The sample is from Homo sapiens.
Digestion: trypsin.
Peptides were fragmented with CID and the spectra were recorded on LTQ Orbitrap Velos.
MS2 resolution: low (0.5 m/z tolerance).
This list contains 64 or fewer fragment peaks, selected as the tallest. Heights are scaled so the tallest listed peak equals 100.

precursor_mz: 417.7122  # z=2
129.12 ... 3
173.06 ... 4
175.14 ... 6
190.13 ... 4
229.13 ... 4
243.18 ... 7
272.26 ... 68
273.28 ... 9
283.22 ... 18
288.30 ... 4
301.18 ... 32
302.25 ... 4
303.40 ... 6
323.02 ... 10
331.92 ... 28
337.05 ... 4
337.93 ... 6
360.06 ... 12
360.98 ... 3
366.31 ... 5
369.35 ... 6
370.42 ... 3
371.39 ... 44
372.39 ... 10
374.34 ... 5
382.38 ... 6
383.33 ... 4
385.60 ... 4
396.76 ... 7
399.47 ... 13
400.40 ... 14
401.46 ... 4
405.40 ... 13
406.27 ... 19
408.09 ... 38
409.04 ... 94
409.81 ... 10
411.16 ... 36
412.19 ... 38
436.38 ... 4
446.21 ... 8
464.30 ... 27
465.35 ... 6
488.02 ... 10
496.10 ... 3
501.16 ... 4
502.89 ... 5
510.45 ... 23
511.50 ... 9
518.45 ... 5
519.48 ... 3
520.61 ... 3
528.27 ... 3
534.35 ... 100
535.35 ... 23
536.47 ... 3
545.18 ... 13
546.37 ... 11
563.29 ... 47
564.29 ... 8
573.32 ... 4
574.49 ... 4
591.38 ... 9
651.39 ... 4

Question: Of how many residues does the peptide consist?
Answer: Length: 7 residues.

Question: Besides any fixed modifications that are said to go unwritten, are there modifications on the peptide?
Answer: The answer is no.

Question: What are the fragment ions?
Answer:
| m/z | ion |
|---|---|
| 175.14 | y1 +R |
| 272.26 | y2 +P |
| 371.39 | y3 +V |
| 534.35 | y4 +Y |
| 331.92 | y5²⁺ +Q |
| 173.06 | b2 +DG |
| 301.18 | b3 +Q |
| 464.30 | b4 +Y |
| 563.29 | b5 +V |
| 283.22 | b3-H2O |
| 446.21 | b4-H2O |
| 409.04 | prec-H2O²⁺ |
| 372.39 | y3 M+1 |
| 465.35 | b4 M+1 |
| 535.35 | y4 M+1 |
| 564.29 | b5 M+1 |

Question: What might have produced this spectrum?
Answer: DGQYVPR, 99%